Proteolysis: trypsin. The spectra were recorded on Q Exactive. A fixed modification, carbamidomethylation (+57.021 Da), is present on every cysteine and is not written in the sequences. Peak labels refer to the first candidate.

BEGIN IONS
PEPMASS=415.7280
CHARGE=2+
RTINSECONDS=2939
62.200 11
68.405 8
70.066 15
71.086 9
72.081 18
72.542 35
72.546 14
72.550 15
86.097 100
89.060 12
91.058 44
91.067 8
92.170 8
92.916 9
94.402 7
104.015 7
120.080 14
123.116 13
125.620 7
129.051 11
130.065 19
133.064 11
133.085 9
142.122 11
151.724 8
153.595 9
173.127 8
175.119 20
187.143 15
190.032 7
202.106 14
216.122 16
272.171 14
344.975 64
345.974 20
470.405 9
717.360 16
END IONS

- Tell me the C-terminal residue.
  That is arginine (R).

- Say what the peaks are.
  y1 +R = 175.119 | y2 +P = 272.171 | y6 = 717.360 | a2 = 173.127 | Imm-P = 70.066 | Imm-L/I = 86.097

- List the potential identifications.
  ISWATPR - good

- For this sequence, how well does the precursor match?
  The calculated m/z equals 415.7296; accordingly, the error equals -3.8 ppm.

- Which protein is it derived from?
  HTH luxR-type domain-containing protein (NITMOv2_1813, A0A0K2GBB2), residues 210 to 216.